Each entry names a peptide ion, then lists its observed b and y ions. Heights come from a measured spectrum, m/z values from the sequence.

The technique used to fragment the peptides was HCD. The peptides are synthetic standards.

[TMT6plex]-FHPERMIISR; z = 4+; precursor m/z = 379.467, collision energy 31
[175.119,22] <y1>; [257.652,6] <b2(2+)>
[262.151,21] <y2>; [299.503,4] <b5(3+)>
[334.524,15] <y8(3+)>; [375.235,30] <y3>
[377.239,67] <b1>; [388.234,14] <y6(2+)>
[452.755,45] <y7(2+)>; [488.319,19] <y4>
[501.282,100] <y8(2+)>; [514.298,18] <b2>
[569.811,5] <y9(2+)>; [619.360,14] <y5>

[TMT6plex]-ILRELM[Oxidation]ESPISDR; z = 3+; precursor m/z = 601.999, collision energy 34
[175.119,100] <y1>; [371.245,10] <b4(2+)>
[565.826,10] <b7(2+)>; [587.315,40] <y5>
[609.342,20] <b8(2+)>; [674.347,20] <y6>
[714.410,10] <b10(2+)>; [815.440,30] <b12(2+)>

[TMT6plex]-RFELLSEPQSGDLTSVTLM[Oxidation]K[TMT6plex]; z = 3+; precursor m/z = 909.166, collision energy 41
[331.695,23] <b3(2+)>; [376.276,100] <y1>
[386.271,17] <b1>; [388.237,19] <b4(2+)>
[444.779,20] <b5(2+)>; [488.295,18] <b6(2+)>
[523.311,20] <y2>; [552.816,44] <b7(2+)>
[601.343,22] <b8(2+)>; [636.395,12] <y3>
[662.382,26] <b3>; [665.372,14] <b9(2+)>
[737.443,15] <y4>; [775.466,15] <b4>
[794.912,44] <b12(2+)>; [888.550,15] <b5>
[975.582,11] <b6>; [1104.625,38] <b7>

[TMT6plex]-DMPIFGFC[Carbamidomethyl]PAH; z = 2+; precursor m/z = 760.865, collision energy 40
[156.077,100] <y1>; [227.114,15] <y2>
[324.167,26] <y3>; [345.197,54] <b1>
[476.238,34] <b2>; [484.197,4] <y4>
[573.290,19] <b3>; [686.374,32] <b4>
[833.443,16] <b5>; [890.464,31] <b6>
[1037.533,9] <b7>; [1197.563,5] <b8>

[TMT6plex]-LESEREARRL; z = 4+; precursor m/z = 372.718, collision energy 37
[258.174,100] <y4(2+)>; [267.500,7] <y6(3+)>
[288.203,47] <y2>; [322.696,17] <y5(2+)>
[339.525,19] <y8(3+)>; [343.254,90] <b1>
[382.539,9] <y9(3+)>; [400.746,7] <y6(2+)>
[422.740,19] <b5(2+)>; [465.267,18] <y7(2+)>
[472.297,51] <b2>; [487.261,6] <b6(2+)>
[508.783,14] <y8(2+)>; [522.780,6] <b7(2+)>
[559.329,22] <b3>; [573.305,18] <y9(2+)>
[688.371,15] <b4>

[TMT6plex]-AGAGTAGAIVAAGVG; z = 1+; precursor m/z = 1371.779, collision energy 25
[301.207,5] <b1>; [429.266,8] <b3>
[486.287,3] <b4>; [587.335,10] <b5>
[658.372,21] <b6>; [715.394,9] <b7>
[786.431,35] <b8>; [886.499,17] <y11>
[899.515,65] <b9>; [998.583,79] <b10>
[1014.558,25] <y13>; [1069.620,65] <b11>
[1071.579,3] <y14>; [1140.657,64] <b12>
[1197.679,30] <b13>; [1296.747,100] <b14>

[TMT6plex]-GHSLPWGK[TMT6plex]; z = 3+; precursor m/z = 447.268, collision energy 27
[212.629,2] <b2(2+)>; [256.145,21] <b3(2+)>
[310.192,2] <y3(2+)>; [312.687,9] <b4(2+)>
[358.718,100] <y4(2+)>; [361.213,3] <b5(2+)>
[376.276,3] <y1>; [415.260,1] <y5(2+)>
[424.251,5] <b2>; [433.297,39] <y2>
[454.253,1] <b6(2+)>; [511.283,20] <b3>
[619.377,24] <y3>; [624.367,44] <b4>
[716.429,21] <y4>

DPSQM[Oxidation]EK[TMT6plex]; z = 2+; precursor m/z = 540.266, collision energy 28
[213.087,29] <b2>; [376.276,60] <y1>
[390.710,43] <y4(2+)>; [428.178,40] <b4>
[434.226,65] <y5(2+)>; [482.752,84] <y6(2+)>
[505.318,81] <y2>; [575.213,23] <b5>
[652.354,100] <y3>; [780.412,31] <y4>
[867.444,33] <y5>